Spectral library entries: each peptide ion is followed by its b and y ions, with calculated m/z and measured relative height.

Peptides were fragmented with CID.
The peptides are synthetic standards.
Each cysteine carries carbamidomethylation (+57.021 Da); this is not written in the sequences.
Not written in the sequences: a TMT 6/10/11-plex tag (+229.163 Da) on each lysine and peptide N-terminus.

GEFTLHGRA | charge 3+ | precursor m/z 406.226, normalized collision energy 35
220.622 [53] [y4^2]
277.164 [18] [y5^2]
303.178 [51] [y3]
327.688 [19] [y6^2]
416.234 [19] [b2]
440.236 [100] [y4]
457.750 [10] [b6^2]
486.261 [2] [b7^2]
553.320 [22] [y5]
563.303 [21] [b3]
564.312 [6] [b8^2]
654.368 [3] [y6]
664.350 [39] [b4]
777.434 [27] [b5]

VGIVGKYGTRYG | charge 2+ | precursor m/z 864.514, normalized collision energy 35
329.239 [23] [b1]
358.672 [2] [y6^2]
386.260 [35] [b2]
395.204 [3] [y3]
496.251 [3] [y4]
499.344 [52] [b3]
506.850 [19] [b6^2]
537.301 [3] [y7^2]
553.273 [17] [y5]
565.811 [6] [y8^2]
588.381 [8] [b7^2]
598.413 [31] [b4]
615.346 [9] [y9^2]
616.892 [4] [b8^2]
655.434 [7] [b5]
667.416 [7] [b9^2]
671.888 [5] [y10^2]
700.398 [24] [y11^2]
716.336 [26] [y6]
745.466 [100] [b10^2]
826.998 [20] [b11^2]
1012.692 [20] [b6]
1073.594 [10] [y7]
1130.616 [68] [y8]
1175.755 [11] [b7]
1229.684 [58] [y9]
1232.777 [4] [b8]
1333.824 [5] [b9]
1342.768 [11] [y10]
1399.790 [72] [y11]

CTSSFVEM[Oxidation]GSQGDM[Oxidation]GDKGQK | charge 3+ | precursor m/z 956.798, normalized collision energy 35
459.810 [100] [y4^2]
619.352 [56] [y7^2]
841.433 [11] [y12^2]
911.449 [22] [b6]
1040.492 [22] [b7]
1631.688 [22] [b13]

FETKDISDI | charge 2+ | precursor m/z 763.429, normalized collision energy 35
377.239 [2] [b1]
482.797 [3] [b4^2]
506.281 [5] [b2]
540.310 [63] [b5^2]
596.853 [8] [b6^2]
607.329 [1] [b3]
640.369 [9] [b7^2]
697.882 [100] [b8^2]
919.530 [1] [y6]
1020.577 [5] [y7]
1149.620 [3] [y8]

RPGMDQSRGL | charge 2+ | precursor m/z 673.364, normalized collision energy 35
345.224 [5] [y3]
386.271 [25] [b1]
393.710 [3] [b5^2]
432.257 [2] [y4]
501.255 [2] [b7^2]
540.346 [1] [b3]
560.315 [89] [y5]
579.306 [19] [b8^2]
607.817 [24] [b9^2]
786.413 [100] [b5]
914.472 [2] [b6]
960.457 [58] [y9]